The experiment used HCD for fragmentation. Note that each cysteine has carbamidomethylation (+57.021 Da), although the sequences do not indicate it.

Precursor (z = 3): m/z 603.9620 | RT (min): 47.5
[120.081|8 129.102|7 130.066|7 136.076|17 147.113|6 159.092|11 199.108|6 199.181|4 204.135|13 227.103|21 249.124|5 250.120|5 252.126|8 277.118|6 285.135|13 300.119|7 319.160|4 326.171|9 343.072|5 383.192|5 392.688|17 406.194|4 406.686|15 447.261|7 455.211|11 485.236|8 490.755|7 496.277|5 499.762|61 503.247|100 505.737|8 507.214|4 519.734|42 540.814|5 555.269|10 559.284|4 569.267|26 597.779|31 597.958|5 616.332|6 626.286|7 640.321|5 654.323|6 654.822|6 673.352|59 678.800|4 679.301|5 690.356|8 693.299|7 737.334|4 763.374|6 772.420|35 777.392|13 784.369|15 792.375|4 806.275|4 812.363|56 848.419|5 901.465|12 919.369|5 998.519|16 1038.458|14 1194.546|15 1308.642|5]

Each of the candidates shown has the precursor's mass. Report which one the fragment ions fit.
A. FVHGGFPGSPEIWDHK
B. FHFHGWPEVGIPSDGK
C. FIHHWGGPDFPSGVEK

Which one? B, FHFHGWPEVGIPSDGK. How many b and y ions match? 1 for A, 24 for B and 4 for C.

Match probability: 99%
Peaks accounted for:
- 147.113: y1
- 204.135: y2
- 319.160: y3
- 406.194: y4
- 503.247: y5
- 252.126: y5 2+
- 616.332: y6
- 673.352: y7
- 772.420: y8
- 901.465: y9
- 998.519: y10
- 499.762: y10 2+
- 763.374: y14 2+
- 285.135: b2
- 569.267: b4
- 626.286: b5
- 812.363: b6
- 406.686: b6 2+
- 455.211: b7 2+
- 1038.458: b8
- 519.734: b8 2+
- 1194.546: b10
- 597.779: b10 2+
- 654.323: b11 2+
- 129.102: y1-H2O
- 485.236: y5-H2O
- 490.755: y10-H2O 2+
- 784.369: a6
- 597.958: parent-H2O 3+
- 199.108: internal PE-CO
- 227.103: internal PE
- 300.119: internal PSD
- 326.171: internal PEV
- 383.192: internal PEVG
- 496.277: internal PEVGI
- 120.081: F immonium
- 159.092: W immonium
- 654.822: b11 2+ iso1